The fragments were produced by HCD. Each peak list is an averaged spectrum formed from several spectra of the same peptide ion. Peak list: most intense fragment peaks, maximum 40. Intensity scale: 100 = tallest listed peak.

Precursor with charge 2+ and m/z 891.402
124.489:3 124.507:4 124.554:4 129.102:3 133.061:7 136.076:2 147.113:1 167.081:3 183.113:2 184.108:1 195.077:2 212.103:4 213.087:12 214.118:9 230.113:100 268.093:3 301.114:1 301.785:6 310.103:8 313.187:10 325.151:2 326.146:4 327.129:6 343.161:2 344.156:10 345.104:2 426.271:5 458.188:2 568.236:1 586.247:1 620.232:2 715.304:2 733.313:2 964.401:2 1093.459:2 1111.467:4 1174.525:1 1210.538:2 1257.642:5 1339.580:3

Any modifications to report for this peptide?
None.

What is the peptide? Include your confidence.
1. IGDGDQFSSGFVEVNPN (0.99)

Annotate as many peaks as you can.
y2 (230.113); y2-17 (213.087); y3 (344.156); int(VN) (214.118); y1 (133.061); y3-17 (327.129); y2-18 (212.103); y3-18 (326.146); b11 (1111.467); b13 (1339.580); b12 (1210.538); b7 (733.313); b10 (964.401); int(GDGD) (345.104); b4-18 (325.151); b4 (343.161); b7-18 (715.304); b11-18 (1093.459); b5 (458.188); b6 (586.247); b6-18 (568.236); int(GDQ) (301.114)